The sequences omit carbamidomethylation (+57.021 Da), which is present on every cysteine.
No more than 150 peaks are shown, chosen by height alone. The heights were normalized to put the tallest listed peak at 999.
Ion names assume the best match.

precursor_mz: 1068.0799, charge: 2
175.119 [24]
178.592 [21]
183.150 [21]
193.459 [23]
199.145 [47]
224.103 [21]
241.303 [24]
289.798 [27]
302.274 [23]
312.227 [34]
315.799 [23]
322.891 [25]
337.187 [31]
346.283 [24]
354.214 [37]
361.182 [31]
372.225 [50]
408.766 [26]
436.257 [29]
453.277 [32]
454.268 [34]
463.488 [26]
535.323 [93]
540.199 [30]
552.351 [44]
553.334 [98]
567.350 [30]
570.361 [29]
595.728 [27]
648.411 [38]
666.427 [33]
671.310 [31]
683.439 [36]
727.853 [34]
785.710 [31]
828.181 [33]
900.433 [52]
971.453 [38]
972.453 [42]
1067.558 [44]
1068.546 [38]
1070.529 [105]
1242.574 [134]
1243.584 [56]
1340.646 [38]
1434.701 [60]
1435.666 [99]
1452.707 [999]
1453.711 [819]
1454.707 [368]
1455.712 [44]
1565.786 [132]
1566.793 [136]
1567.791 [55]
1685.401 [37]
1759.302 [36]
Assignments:
1452.707	y(13)
1453.711	y(13) M+1
1454.707	y(13) M+2
1566.793	y(14) M+1
1242.574	y(11)
1565.786	y(14)
1070.529	y(9)
1435.666	y(13)-NH3
553.334	b(5)-NH3
1434.701	y(13)-H2O
1243.584	y(11) M+1
1567.791	y(14) M+2
900.433	y(7)
552.351	b(5)-H2O
1455.712	y(13) M+3
972.453	y(8) M+1
971.453	y(8)
683.439	b(6)
666.427	b(6)-NH3
361.182	y(3)
671.310	y(5)
570.361	b(5)
175.119	y(1)
Top candidate: (carb)-VVLSKLPIGDVATQYFADR 0.55; alternatively VVLSK(carb)LPIGDVATQYFADR 0.45
Localization is not certain.
Protein match: T-complex protein 1 subunit eta (CCT7, Q99832); Protein positions: 288-306; Protein's organism: Homo sapiens

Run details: The biological material was derived from Homo sapiens. Sample details: strain: LoVo. Proteins were proteolysed with trypsin. Fragmented by HCD.